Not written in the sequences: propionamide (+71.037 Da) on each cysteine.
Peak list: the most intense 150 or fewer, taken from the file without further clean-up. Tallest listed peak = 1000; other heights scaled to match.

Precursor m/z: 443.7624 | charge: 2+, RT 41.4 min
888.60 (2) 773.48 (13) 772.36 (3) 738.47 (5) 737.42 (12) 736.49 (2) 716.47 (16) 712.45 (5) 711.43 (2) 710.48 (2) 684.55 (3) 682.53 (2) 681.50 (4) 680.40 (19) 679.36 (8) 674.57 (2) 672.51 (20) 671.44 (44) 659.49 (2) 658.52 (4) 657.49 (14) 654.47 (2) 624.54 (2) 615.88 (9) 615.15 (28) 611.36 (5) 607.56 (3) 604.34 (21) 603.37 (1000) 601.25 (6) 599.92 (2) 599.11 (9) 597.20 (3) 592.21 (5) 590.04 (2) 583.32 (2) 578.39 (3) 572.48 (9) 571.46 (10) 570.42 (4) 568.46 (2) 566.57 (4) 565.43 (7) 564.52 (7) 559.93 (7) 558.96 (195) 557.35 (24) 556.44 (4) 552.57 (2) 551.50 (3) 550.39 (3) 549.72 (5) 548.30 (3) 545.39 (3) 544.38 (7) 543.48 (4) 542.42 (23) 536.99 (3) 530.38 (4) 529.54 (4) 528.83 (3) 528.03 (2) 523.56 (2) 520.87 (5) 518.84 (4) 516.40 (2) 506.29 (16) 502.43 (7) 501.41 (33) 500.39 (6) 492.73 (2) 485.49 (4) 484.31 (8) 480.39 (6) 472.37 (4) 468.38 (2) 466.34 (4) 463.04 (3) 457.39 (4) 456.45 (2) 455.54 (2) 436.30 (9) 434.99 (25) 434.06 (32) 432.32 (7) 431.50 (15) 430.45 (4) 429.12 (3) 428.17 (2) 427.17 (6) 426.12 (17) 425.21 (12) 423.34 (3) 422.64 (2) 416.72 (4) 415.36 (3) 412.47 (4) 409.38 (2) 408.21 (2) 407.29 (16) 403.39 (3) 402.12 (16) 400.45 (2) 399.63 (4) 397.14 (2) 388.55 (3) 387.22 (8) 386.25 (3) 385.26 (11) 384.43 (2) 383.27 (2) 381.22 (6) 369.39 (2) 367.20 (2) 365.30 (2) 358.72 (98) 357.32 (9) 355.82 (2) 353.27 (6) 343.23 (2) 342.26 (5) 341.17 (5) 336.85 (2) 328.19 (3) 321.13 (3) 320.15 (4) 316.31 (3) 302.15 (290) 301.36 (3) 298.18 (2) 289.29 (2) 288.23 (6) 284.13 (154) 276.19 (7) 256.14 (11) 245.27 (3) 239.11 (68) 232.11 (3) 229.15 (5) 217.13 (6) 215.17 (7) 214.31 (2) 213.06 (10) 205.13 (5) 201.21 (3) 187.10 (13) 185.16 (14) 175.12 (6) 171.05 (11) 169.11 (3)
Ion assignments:
- 603.37: y5+
- 302.15: y5++
- 358.72: y6++
- 284.13: b3+
- 604.34: y5+ isotope
Hits:
- LGIPVMTR	99%
Modifications: none
Theoretical neutral mass: 885.5106 Da
Precursor mass error: -0.4 ppm
Share of listed intensity explained: 57%
Precursor neutral mass: 885.510 Da
Order taken from the database: L1-G2, P4-R8

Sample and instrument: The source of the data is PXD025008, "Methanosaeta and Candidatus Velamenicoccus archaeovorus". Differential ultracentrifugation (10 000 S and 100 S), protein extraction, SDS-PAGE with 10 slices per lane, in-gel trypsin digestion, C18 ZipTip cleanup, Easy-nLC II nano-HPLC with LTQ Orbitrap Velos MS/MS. Sample conditions: run type: fraction series; organism: Methanosaeta and Candidatus Velamenicoccus archaeovorus (enrichment culture); material: cells; medium: methanogenic medium with limonene as carbon source; extract: 10 000 S pellet (10kS cells); fraction: gel slice 04. Digestion: trypsin. Instrument: LTQ Orbitrap Velos (fragmentation by CID). MS2 resolution: low (0.5 m/z tolerance).